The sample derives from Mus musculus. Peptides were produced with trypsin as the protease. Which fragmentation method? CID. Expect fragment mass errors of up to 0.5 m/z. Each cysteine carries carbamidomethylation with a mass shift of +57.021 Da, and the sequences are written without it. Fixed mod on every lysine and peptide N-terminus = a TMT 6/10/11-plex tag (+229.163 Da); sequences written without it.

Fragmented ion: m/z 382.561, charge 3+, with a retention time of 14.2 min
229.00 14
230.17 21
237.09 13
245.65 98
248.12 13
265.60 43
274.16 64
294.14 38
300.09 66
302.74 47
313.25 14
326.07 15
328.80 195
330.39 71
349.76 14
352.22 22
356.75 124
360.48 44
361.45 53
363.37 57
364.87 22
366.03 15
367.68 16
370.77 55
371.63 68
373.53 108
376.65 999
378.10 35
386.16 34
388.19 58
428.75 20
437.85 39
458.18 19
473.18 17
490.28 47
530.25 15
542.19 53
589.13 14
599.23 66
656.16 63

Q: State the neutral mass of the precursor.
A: Result 1144.661 Da; calc: (m/z − 1.00728) × 3.

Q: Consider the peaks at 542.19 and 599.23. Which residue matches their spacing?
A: Peak-to-peak difference 57.04; matches glycine (G), residue mass 57.02.

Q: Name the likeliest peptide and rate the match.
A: SAPGGGNK
Certainty: good, 95%
Next best: none

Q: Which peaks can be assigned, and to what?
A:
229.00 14 unknown
230.17 21 unknown
237.09 13 unknown
245.65 98 y2²⁺
248.12 13 unknown
265.60 43 unknown
274.16 64 unknown
294.14 38 unknown
300.09 66 b5²⁺
302.74 47 y4²⁺
313.25 14 unknown
326.07 15 unknown
328.80 195 b6²⁺
330.39 71 unknown
349.76 14 unknown
352.22 22 unknown
356.75 124 unknown
360.48 44 unknown
361.45 53 unknown
363.37 57 unknown
364.87 22 unknown
366.03 15 unknown
367.68 16 unknown
370.77 55 unknown
371.63 68 unknown
373.53 108 unknown
376.65 999 unknown
378.10 35 unknown
386.16 34 unknown
388.19 58 b2
428.75 20 unknown
437.85 39 unknown
458.18 19 unknown
473.18 17 unknown
490.28 47 y2
530.25 15 unknown
542.19 53 b4
589.13 14 unknown
599.23 66 b5
656.16 63 unknown

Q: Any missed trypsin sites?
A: None present.

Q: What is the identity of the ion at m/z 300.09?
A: The peak at m/z 300.09 belongs to b5²⁺, i.e. the first 5 residues (SAPGG), charge 2+.